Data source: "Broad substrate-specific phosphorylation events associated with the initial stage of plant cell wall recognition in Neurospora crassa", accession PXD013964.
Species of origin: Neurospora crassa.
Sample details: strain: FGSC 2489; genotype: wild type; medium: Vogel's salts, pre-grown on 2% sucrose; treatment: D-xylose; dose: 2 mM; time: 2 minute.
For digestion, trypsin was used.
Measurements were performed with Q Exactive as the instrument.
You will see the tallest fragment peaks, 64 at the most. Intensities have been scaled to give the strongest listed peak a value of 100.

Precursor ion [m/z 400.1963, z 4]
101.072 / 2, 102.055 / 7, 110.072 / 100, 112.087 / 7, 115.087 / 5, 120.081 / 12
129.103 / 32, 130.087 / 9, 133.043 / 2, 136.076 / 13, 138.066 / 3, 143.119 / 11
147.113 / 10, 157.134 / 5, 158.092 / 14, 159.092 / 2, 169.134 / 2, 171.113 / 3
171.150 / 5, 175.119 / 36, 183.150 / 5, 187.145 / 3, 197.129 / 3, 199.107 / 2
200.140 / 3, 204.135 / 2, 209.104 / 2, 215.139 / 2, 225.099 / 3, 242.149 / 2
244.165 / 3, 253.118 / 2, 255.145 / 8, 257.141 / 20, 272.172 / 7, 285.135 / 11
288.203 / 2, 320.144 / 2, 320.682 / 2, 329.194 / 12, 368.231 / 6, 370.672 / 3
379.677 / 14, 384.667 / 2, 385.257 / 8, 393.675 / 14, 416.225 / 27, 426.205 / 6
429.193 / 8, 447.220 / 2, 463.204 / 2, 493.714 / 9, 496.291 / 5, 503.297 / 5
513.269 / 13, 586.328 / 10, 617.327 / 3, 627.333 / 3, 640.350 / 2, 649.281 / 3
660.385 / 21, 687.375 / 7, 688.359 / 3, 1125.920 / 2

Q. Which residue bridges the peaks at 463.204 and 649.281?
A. The spacing comes out at 186.077. That corresponds to tryptophan (W), residue mass 186.079.

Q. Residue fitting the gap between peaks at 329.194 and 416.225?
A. The gap amounts to 87.031; the matching residue is serine (S) at residue mass 87.032.

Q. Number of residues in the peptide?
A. It has 14 residues.

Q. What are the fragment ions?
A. 102.055 is immonium E; 110.072 is immonium H; 112.087 is immonium R-NH3; 158.092 is y1-NH3; 159.092 is immonium W; 169.134 is internal VP-CO; 175.119 is y1; 197.129 is internal VP; 209.104 is internal HA; 225.099 is b2; 255.145 is y2-NH3; 257.141 is y5^2; 272.172 is y2; 329.194 is y3; 384.667 is b6-H2O^2; 393.675 is b6^2; 416.225 is y4; 429.193 is b7^2; 463.204 is b4; 493.714 is b8^2; 649.281 is b5

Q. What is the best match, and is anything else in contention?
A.
1. HSTHWHAEVPSGPR, 99%

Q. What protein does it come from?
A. Hexose transporter HXT13 (NCU01633, Q1K4S3), residues 498 to 511.

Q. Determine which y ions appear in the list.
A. y1, y2, y3, y4 and y5.